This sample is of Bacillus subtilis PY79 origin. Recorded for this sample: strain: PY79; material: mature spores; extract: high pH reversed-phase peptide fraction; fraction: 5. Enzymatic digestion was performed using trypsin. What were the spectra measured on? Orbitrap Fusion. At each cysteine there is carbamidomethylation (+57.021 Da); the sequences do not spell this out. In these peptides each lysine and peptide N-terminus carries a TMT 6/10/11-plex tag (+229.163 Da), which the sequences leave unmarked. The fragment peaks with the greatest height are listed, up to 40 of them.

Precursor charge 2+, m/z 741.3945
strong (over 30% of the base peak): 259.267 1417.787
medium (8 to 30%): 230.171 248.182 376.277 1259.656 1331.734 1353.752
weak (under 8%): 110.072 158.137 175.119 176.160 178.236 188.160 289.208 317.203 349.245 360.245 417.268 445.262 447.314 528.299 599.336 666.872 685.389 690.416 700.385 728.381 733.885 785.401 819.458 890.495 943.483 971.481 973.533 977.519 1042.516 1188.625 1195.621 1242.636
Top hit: SQM[+15.9949]AEGWAK
Confidence: 90%
Chemical formula: C59[13C]8H106N14[15N]2O19S | Monoisotopic mass: 1480.7750 Da | Mass error: -0.4 ppm | Explained intensity: 28% | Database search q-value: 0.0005 | Observed mass: 1480.774 Da | Order not shown by the fragments: G6-W7
Interpreted peaks:
whole tag	230.17
a1	289.21
b1	317.20
y1	376.28
a2	417.27
b2	445.26
y2	447.31
b3-CH4SO	528.30
b4-CH4SO	599.34
y4	690.42
b5-CH4SO	728.38
b6-CH4SO	785.40
y5	819.46
y6	890.50
b7-CH4SO	971.48
y7-CH4SO	973.53
b8-CH4SO	1042.52